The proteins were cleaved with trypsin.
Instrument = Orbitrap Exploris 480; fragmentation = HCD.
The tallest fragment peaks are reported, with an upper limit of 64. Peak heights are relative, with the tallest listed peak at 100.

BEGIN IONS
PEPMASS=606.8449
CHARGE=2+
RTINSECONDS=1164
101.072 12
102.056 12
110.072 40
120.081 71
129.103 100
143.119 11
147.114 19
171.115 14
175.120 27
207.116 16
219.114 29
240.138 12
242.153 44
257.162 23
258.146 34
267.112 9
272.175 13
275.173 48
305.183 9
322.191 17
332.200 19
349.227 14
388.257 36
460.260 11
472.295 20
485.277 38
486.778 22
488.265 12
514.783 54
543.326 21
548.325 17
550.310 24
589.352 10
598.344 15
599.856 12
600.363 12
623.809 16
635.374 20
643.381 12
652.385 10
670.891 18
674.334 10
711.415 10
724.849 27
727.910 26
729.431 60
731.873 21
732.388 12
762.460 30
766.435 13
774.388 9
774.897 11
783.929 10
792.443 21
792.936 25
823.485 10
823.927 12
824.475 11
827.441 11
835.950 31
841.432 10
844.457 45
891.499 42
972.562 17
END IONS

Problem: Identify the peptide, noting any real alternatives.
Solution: IAHETLPYLR
Posterior probability: 99%

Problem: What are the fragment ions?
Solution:
* 102.056 = immonium E
* 110.072 = immonium H
* 175.120 = y1
* 322.191 = b3
* 514.783 = y8 2+
* 548.325 = y4
* 550.310 = y9 2+
* 598.344 = precursor-NH3 2+
* 762.460 = y6
* 891.499 = y7

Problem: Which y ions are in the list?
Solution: y1, y4, y6, y7, y8 and y9.

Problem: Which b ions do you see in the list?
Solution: b3.